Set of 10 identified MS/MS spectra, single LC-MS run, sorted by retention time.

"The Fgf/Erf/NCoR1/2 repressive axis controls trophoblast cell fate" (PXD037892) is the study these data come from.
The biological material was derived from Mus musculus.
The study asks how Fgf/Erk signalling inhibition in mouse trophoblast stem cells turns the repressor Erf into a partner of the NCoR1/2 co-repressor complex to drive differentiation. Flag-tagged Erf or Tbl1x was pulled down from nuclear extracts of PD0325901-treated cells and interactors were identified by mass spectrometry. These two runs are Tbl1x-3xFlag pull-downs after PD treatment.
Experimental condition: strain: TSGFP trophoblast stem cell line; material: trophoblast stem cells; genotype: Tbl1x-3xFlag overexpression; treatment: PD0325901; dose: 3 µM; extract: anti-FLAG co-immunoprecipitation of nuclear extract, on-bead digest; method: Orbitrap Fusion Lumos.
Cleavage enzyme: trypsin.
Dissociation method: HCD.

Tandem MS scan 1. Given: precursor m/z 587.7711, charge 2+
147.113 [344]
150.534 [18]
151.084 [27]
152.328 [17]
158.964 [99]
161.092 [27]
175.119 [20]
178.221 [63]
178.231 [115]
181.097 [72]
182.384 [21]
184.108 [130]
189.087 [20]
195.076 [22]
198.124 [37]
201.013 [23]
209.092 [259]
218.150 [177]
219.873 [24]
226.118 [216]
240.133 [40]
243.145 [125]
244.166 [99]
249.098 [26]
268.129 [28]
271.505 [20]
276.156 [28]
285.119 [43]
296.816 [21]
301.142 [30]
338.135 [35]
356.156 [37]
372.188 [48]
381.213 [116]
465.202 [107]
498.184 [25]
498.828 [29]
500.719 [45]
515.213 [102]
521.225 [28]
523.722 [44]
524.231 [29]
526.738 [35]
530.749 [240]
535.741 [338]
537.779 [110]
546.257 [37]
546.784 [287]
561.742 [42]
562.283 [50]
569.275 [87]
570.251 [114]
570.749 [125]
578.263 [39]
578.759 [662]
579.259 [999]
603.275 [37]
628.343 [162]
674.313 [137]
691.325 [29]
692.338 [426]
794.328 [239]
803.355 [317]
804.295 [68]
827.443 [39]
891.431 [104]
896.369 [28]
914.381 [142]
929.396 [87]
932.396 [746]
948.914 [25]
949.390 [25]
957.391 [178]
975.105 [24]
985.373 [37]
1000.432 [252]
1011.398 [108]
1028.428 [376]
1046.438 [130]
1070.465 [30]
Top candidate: NKEEAAEYAK with a sodium ion in place of a proton (+21.982 Da); the site is not settled
Est. probability: 0.90
Other candidates: nothing close
Protein match: Small ribosomal subunit protein eS6 (Rps6, P62754)
Labelled peaks: {"y1": 147.113, "y2": 218.150, "y3": 381.213, "y5": 603.275, "y6": 674.313, "y7": 803.355, "y8": 932.396, "y9^2+": 530.749, "b2": 243.145, "b3": 372.188, "b7": 794.328, "b8": 957.391, "b9": 1028.428, "y4-NH3": 515.213, "y8-H2O": 914.381, "b2-NH3": 226.118, "b9-NH3": 1011.398, "a8": 929.396, "a9": 1000.432, "parent-H2O^2+": 578.759, "parent-NH3^2+": 579.259}

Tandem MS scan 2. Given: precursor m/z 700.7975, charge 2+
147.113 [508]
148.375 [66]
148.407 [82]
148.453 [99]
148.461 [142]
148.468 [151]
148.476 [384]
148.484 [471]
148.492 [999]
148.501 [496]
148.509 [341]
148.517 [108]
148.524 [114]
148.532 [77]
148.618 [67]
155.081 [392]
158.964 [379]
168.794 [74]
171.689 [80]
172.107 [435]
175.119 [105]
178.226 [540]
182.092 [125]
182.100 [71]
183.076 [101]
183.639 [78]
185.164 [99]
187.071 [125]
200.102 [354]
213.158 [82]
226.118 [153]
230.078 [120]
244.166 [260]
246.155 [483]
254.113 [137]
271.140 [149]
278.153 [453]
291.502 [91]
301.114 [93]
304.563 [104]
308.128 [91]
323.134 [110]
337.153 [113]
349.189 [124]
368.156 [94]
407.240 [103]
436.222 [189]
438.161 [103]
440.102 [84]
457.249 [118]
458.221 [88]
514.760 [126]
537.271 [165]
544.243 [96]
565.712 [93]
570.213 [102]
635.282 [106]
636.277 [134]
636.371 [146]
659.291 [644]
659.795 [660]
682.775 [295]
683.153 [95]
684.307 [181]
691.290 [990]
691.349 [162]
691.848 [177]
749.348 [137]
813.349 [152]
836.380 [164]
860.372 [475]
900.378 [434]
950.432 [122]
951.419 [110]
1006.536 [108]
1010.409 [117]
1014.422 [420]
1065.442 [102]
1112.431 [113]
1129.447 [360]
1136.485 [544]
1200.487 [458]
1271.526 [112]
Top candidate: QAADNSEM(ox)TSAMK via the M+1 peak
Est. probability: 0.99
Other candidates: nothing close
Bonds covered: 12 of 12; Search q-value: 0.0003; Protein match: Transcriptional regulator ATRX (Atrx, Q61687); Order taken from the database: none
Labelled peaks: {"y1": 147.113, "y2": 278.153, "y3": 349.189, "y4": 436.222, "y5": 537.271, "y6": 684.307, "y7": 813.349, "y8": 900.378, "y9": 1014.422, "y10": 1129.447, "y11": 1200.487, "y12": 1271.526, "b2": 200.102, "b3": 271.140, "y7-CH4SO": 749.348, "y8-CH4SO": 836.380, "y10-NH3": 1112.431, "y11-CH4SO": 1136.485, "b2-H2O": 182.092, "b2-NH3": 183.076, "b3-NH3": 254.113, "b4-H2O": 368.156, "b6-NH3": 570.213, "a2": 172.107, "parent-H2O^2+": 691.290, "int(ADN)": 301.114}

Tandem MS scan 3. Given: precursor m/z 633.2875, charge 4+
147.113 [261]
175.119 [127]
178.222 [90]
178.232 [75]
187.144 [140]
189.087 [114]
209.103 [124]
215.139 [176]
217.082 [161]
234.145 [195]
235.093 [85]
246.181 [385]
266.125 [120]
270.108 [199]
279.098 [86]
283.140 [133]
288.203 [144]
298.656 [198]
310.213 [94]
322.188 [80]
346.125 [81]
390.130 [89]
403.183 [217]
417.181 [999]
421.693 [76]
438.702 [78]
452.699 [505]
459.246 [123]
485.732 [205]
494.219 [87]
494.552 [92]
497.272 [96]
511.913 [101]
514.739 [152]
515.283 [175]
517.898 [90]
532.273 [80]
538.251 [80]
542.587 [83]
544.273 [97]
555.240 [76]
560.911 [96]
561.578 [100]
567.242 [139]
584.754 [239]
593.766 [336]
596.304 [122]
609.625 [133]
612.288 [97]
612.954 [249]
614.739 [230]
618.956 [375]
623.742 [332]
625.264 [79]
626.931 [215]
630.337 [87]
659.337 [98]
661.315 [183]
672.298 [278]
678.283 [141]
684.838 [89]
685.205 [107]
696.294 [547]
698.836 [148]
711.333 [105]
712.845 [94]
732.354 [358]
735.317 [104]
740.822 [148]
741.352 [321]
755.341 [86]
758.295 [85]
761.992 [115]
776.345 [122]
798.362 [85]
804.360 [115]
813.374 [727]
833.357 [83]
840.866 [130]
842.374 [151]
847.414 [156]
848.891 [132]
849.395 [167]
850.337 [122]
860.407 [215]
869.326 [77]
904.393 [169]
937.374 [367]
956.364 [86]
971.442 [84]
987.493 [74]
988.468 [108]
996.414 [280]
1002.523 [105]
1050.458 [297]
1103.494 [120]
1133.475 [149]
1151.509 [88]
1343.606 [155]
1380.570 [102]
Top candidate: HQEETAHAPGQPLHC(mmts)STGSPGDVK via the M+1 peak
Est. probability: 0.99
Other candidates: nothing close
Bonds covered: 13 of 23; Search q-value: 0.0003; Order taken from the database: H1-Q2, E3-T5, P9-Q11, P12-L13, S16-T17, G18-S19, P20-D22
Labelled peaks: {"y1": 147.113, "y2": 246.181, "y5": 515.283, "y7": 659.337, "y9": 847.414, "y10": 996.414, "y11": 1133.475, "y11^2+": 567.242, "y13": 1343.606, "y16^2+": 813.374, "y16^3+": 542.587, "y17^2+": 848.891, "y22^3+": 755.341, "b2": 266.125, "b5": 625.264, "b6": 696.294, "b7": 833.357, "b7^2+": 417.181, "b8": 904.393, "b8^2+": 452.699, "b11^2+": 593.766, "b13^2+": 698.836, "b14^3+": 511.913, "b15^3+": 561.578, "b22^3+": 761.992, "y5-H2O": 497.272, "b6-H2O": 678.283, "int(ST)": 189.087, "int(AH)": 209.103, "int(PGD)": 270.108, "int(PGQ)": 283.140, "int(PGQPLH)": 630.337, "y17^2+ iso1": 849.395}

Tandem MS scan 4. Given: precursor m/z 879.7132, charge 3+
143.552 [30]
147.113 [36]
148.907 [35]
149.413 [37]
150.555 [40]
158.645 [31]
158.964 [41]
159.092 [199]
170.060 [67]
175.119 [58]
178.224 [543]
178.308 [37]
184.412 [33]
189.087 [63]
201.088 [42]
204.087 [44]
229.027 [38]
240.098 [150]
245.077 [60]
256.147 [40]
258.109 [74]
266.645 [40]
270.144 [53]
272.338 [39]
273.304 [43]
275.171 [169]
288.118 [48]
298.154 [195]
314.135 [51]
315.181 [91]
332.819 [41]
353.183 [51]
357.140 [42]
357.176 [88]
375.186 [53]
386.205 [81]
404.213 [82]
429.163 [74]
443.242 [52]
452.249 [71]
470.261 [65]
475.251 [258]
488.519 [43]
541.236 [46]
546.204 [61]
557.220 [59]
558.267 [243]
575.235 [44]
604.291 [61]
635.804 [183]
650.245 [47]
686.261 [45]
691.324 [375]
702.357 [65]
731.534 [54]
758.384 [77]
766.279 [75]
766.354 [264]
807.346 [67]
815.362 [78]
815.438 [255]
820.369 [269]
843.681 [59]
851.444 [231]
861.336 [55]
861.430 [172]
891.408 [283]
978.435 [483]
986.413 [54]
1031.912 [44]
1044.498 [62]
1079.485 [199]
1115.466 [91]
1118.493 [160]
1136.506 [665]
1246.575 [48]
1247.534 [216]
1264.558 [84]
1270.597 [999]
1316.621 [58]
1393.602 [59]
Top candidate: WKQDPSEDEQEQGTSAESEAEQK via the M+1 peak
Est. probability: 0.99
Other candidates: nothing close
Bonds covered: 18 of 22; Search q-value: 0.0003; Protein match: Chromodomain-helicase-DNA-binding protein 2 (Chd2, E9PZM4); Order taken from the database: W1-K2, P5-D8
Labelled peaks: {"y1": 147.113, "y2": 275.171, "y3": 404.213, "y4": 475.251, "y5": 604.291, "y6": 691.324, "y7": 820.369, "y8": 891.408, "y9": 978.435, "y10": 1079.485, "y11": 1136.506, "y12": 1264.558, "y13": 1393.602, "b2": 315.181, "b3": 443.242, "b4": 558.267, "b8": 986.413, "b9": 1115.466, "y3-H2O": 386.205, "y11-H2O": 1118.493, "y12-NH3": 1247.534, "b2-NH3": 298.154, "b4-NH3": 541.236, "int(TS)": 189.087, "int(AE)": 201.088, "int(EQ-H2O)": 240.098, "int(ED)": 245.077, "int(EQ)": 258.109, "int(SAE)": 288.118, "int(PSE)": 314.135, "int(DPSE)": 429.163, "int(PSEDEQ)": 686.261, "immonium W": 159.092}

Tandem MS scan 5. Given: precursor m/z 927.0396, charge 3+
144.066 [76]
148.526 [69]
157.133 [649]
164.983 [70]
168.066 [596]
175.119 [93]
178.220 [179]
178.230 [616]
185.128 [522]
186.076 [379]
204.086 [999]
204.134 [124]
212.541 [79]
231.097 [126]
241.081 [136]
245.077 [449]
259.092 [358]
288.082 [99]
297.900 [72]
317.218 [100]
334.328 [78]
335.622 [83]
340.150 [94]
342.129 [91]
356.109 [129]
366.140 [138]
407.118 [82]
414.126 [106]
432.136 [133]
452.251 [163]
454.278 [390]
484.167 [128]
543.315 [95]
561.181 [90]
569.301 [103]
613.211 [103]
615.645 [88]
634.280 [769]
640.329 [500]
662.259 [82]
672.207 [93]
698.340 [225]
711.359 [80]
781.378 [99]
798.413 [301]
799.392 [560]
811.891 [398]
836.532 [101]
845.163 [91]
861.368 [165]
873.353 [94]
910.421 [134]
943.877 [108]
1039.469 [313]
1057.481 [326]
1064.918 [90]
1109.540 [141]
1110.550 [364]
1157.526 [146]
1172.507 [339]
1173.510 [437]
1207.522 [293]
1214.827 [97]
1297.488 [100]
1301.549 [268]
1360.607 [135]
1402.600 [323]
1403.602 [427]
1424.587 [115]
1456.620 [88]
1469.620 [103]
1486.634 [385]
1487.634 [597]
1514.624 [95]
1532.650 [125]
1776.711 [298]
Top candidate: LASGDGDEEQDEETEDEETEDHLGK via the M+2 peak
Est. probability: 0.90
Other candidates: nothing close
Bonds covered: 11 of 24; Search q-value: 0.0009; Protein match: Probable ATP-dependent RNA helicase DDX10 (Ddx10, Q80Y44); Order taken from the database: L1-A2, S3-E13, G24-K25
Labelled peaks: {"y2": 204.134, "y3": 317.218, "y4": 454.278, "y5": 569.301, "y6": 698.340, "y7": 799.392, "y9": 1057.481, "y10": 1172.507, "y11": 1301.549, "y12": 1402.600, "b2": 185.128, "y7-H2O": 781.378, "y8-H2O": 910.421, "y9-H2O": 1039.469, "y13-NH3": 1514.624, "y16-NH3^2+": 943.877, "a2": 157.133, "int(DGD)": 288.082, "y10 iso1": 1173.510, "y12 iso1": 1403.602}

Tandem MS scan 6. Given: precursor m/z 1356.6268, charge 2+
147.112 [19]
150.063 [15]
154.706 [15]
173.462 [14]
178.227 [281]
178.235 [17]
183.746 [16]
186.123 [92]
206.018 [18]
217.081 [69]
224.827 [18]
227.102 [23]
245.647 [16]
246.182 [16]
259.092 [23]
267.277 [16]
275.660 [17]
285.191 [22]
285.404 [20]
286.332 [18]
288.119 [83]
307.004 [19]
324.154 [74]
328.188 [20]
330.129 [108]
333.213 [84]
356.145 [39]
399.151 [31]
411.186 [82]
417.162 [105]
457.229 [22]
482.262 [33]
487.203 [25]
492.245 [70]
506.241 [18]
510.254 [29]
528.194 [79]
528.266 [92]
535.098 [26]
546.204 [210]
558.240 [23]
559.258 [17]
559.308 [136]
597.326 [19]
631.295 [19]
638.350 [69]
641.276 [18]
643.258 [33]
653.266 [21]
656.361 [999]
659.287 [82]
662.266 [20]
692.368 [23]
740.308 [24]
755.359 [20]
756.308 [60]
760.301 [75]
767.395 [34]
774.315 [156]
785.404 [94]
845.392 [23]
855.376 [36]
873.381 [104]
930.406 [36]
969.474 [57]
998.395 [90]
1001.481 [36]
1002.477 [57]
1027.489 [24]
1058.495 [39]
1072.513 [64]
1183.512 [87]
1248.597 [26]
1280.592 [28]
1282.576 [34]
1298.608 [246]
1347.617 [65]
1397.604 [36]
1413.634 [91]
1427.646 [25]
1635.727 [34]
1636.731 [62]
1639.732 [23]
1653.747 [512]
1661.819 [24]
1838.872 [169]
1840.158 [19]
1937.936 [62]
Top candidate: SEAEEIDVGKPEEPEASEEPPESVK via the M+1 peak
Est. probability: 0.99
Other candidates: nothing close
Bonds covered: 19 of 24; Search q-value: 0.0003; Protein match: Nuclear receptor corepressor 2 (Ncor2, Q9WU42); Order taken from the database: S1-E2, P11-E12, P14-E15, S17-E18, P21-E22
Labelled peaks: {"y1": 147.112, "y2": 246.182, "y3": 333.213, "y5": 559.308, "y6": 656.361, "y7": 785.404, "y9": 1001.481, "y10": 1072.513, "y12": 1298.608, "y13": 1427.646, "y15": 1653.747, "y17": 1838.872, "y18": 1937.936, "y18^2+": 969.474, "b2": 217.081, "b3": 288.119, "b4": 417.162, "b5": 546.204, "b6": 659.287, "b7": 774.315, "b8": 873.381, "b9": 930.406, "b10": 1058.495, "b13": 1413.634, "b15": 1639.732, "y6-H2O": 638.350, "y7-H2O": 767.395, "y12-H2O": 1280.592, "y15-H2O": 1635.727, "y15-NH3": 1636.731, "b4-H2O": 399.151, "b5-H2O": 528.194, "b6-H2O": 641.276, "b7-H2O": 756.308, "b8-H2O": 855.376, "a6": 631.295, "a8": 845.392, "parent-NH3^2+": 1347.617, "int(GK)": 186.123, "int(PE)": 227.102, "int(EE)": 259.092, "int(VGK)": 285.191, "int(EPP)": 324.154, "int(IDV)": 328.188, "int(EAE)": 330.129, "int(PEE)": 356.145, "int(PPES)": 411.186, "int(EIDV)": 457.229, "int(EEID)": 487.203, "int(PPESV)": 510.254, "int(PEASEE)": 643.258, "y9 iso1": 1002.477}

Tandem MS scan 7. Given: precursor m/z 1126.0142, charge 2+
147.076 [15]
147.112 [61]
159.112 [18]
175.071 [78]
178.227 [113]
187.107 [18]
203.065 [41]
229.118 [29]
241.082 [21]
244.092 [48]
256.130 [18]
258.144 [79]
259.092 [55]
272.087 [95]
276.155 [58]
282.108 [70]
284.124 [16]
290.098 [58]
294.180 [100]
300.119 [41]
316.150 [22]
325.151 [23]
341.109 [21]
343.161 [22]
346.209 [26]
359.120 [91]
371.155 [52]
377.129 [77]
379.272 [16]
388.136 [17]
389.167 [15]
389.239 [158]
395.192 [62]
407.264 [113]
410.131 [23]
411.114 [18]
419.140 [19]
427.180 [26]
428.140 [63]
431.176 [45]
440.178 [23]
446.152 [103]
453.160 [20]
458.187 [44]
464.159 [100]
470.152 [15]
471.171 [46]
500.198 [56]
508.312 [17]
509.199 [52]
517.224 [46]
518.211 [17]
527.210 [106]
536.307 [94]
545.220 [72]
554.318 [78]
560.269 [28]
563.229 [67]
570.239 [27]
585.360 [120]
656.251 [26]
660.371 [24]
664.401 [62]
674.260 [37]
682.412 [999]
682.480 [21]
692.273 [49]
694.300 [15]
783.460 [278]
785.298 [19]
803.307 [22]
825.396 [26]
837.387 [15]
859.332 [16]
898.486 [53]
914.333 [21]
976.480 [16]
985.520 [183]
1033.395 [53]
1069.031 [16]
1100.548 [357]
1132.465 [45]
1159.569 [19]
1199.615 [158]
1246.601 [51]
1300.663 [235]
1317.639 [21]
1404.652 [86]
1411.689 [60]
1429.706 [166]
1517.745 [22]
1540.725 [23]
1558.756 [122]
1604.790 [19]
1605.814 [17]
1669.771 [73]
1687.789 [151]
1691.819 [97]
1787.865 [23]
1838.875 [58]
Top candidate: SSSDSVEEETVDSDTPPVLEK via the M+1 peak
Est. probability: 0.99
Other candidates: nothing close
Bonds covered: 17 of 20; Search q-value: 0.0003; Protein match: MKIAA3013 protein (Scaf11, Q6ZPE9); Order taken from the database: S3-D4, P17-V18
Labelled peaks: {"y1": 147.112, "y2": 276.155, "y3": 389.239, "y5": 585.360, "y6": 682.412, "y7": 783.460, "y8": 898.486, "y9": 985.520, "y10": 1100.548, "y11": 1199.615, "y12": 1300.663, "y13": 1429.706, "y14": 1558.756, "y15": 1687.789, "b2": 175.071, "b4": 377.129, "b5": 464.159, "b6": 563.229, "b7": 692.273, "y2-H2O": 258.144, "y6-H2O": 664.401, "y13-H2O": 1411.689, "y14-H2O": 1540.725, "y15-H2O": 1669.771, "b3-H2O": 244.092, "b4-H2O": 359.120, "b5-H2O": 446.152, "b6-H2O": 545.220, "b7-H2O": 674.260, "b8-H2O": 803.307, "b10-H2O": 1033.395, "b11-H2O": 1132.465, "a2": 147.076, "int(SV-CO)": 159.112, "int(SV)": 187.107, "int(SD)": 203.065, "int(VE)": 229.118, "int(EE-H2O)": 241.082, "int(EE)": 259.092, "int(SSD-H2O)": 272.087, "int(SSD)": 290.098, "int(PPV)": 294.180, "int(SVE)": 316.150, "int(EEE)": 388.136, "int(SDSV)": 389.167, "int(PPVL)": 407.264, "int(DSDT)": 419.140, "int(DSVE)": 431.176, "int(PPVLE)": 536.307}

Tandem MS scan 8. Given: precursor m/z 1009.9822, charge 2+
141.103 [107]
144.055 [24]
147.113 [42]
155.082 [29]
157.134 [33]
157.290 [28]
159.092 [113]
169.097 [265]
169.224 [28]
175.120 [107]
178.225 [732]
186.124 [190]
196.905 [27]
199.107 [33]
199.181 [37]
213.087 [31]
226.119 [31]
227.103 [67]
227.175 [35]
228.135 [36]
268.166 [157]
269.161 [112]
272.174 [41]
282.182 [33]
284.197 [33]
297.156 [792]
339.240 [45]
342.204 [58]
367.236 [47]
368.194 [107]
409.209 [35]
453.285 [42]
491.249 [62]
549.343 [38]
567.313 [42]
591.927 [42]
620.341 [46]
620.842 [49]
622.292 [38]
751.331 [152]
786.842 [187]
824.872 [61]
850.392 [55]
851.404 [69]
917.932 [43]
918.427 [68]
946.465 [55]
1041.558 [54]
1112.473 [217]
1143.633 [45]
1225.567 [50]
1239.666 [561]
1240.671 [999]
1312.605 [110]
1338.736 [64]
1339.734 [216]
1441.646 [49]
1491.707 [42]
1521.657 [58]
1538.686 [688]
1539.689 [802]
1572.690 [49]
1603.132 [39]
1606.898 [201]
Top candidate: ALPAQPESLC(mmts)IVEMGGTEK
Est. probability: 0.99
Other candidates: nothing close
Precursor error: -1.2 ppm; Bonds covered: 12 of 18; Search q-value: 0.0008; Protein match: Splicing factor 3B subunit 3 (Sf3b3, Q921M3); Order taken from the database: A1-L2, A4-Q5, C10-I11, G15-E18
Labelled peaks: {"y1": 147.113, "y5": 491.249, "y6": 622.292, "y7": 751.331, "y8": 850.392, "y10": 1112.473, "y11": 1225.567, "y12": 1312.605, "y13": 1441.646, "y14": 1538.686, "y17^2+": 917.932, "b3": 282.182, "y9-NH3": 946.465, "y14-NH3": 1521.657, "y15-H2O^2+": 824.872, "a2": 157.134, "y17^2+ iso1": 918.427, "y14 iso1": 1539.689}

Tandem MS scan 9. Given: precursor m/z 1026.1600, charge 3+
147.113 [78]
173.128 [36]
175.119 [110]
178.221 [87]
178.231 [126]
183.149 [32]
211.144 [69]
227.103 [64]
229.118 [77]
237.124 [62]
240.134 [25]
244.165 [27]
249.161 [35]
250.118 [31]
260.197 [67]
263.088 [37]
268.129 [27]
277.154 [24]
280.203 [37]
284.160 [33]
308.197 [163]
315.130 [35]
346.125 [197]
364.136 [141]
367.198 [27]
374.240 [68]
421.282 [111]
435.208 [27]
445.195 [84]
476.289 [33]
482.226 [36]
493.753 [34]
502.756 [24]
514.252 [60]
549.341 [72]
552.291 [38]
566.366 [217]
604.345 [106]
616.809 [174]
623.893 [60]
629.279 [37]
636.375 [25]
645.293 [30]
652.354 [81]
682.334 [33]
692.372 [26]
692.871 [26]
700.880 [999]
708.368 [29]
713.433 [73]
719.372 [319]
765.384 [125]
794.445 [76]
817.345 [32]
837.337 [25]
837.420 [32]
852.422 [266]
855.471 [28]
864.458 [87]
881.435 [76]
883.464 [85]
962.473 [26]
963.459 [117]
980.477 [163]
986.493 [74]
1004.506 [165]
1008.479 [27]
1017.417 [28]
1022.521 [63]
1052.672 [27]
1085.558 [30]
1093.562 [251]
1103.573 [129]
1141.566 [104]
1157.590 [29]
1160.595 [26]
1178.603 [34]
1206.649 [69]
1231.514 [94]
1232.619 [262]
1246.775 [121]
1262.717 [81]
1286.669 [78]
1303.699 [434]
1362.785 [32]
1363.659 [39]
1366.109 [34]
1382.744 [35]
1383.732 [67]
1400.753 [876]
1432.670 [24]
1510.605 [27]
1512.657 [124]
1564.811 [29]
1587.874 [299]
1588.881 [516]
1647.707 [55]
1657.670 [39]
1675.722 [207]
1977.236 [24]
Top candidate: KYLAGADPSTVEMC(mmts)YPPIIQSGGNYNLK via the M+1 peak
Est. probability: 0.99
Other candidates: nothing close
Bonds covered: 19 of 27; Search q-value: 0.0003; Order taken from the database: K1-A4, G5-A6, P8-T10, G23-Y25
Labelled peaks: {"y1": 147.113, "y2": 260.197, "y3": 374.240, "y6": 708.368, "y7": 765.384, "y8": 852.422, "y9": 980.477, "y10": 1093.562, "y11": 1206.649, "y12": 1303.699, "y12^2+": 652.354, "y13": 1400.753, "y13^2+": 700.880, "b4": 476.289, "b6": 604.345, "b7": 719.372, "b10": 1004.506, "b10^2+": 502.756, "b11": 1103.573, "b11^2+": 552.291, "b12": 1232.619, "b12^2+": 616.809, "b13": 1363.659, "b13^2+": 682.334, "b14": 1512.657, "b15": 1675.722, "y9-H2O": 962.473, "y9-NH3": 963.459, "y9-NH3^2+": 482.226, "y12-NH3": 1286.669, "y13-H2O": 1382.744, "y13-NH3": 1383.732, "y13-NH3^2+": 692.372, "b10-H2O": 986.493, "b10-H2O^2+": 493.753, "b11-H2O": 1085.558, "int(PI-CO)": 183.149, "int(PI)": 211.144, "int(VE)": 229.118, "int(YL-CO)": 249.161, "int(YL)": 277.154, "int(PPI)": 308.197, "int(AGAD)": 315.130, "int(PPII)": 421.282, "int(PSTVE)": 514.252, "int(PPIIQ)": 549.341, "int(PPIIQS)": 636.375, "int(PSTVEM)": 645.293, "y13-NH3^2+ iso1": 692.871}

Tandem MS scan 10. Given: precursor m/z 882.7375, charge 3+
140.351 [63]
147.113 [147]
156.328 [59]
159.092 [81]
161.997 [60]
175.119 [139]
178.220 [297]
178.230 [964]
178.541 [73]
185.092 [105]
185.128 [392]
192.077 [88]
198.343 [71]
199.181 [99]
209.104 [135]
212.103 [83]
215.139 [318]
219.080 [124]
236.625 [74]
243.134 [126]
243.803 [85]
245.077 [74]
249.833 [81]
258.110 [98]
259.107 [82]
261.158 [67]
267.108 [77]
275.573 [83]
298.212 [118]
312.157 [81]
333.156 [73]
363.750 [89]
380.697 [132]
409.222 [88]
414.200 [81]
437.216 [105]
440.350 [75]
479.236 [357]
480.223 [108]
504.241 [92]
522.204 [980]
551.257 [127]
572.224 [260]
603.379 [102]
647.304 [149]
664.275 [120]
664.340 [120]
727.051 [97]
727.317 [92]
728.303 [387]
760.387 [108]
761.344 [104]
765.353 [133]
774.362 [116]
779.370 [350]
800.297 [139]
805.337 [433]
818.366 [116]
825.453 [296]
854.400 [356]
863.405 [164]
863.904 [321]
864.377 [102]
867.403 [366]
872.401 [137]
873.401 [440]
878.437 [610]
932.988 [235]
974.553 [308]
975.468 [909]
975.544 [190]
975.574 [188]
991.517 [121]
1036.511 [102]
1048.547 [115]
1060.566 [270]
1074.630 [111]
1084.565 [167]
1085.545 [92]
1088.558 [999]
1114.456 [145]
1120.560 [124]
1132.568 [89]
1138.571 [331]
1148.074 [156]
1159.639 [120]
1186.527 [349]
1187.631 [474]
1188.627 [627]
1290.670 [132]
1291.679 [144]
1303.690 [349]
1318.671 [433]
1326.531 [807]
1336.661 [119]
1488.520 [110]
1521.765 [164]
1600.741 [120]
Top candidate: RVLEC(mmts)LASGIVMPDGSGIYDPC(mmts)EK via the M+2 peak
Est. probability: 0.90
Other candidates: nothing close
Bonds covered: 10 of 23; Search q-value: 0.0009; Protein match: Interleukin enhancer-binding factor 3 (Ilf3, Q9Z1X4); Order taken from the database: R1-C5, A7-G9, P13-D14, G15-I18, Y19-D20, P21-E23
Labelled peaks: {"y1": 147.113, "y4": 522.204, "y6": 800.297, "y10": 1114.456, "y12": 1326.531, "b5": 647.304, "b6": 760.387, "b6^2+": 380.697, "b9": 975.468, "b10": 1088.558, "b11": 1187.631, "b12": 1318.671, "b9-H2O^2+": 479.236, "a10": 1060.566, "a11": 1159.639, "a12": 1290.670, "b11 iso1": 1188.627, "a12 iso1": 1291.679}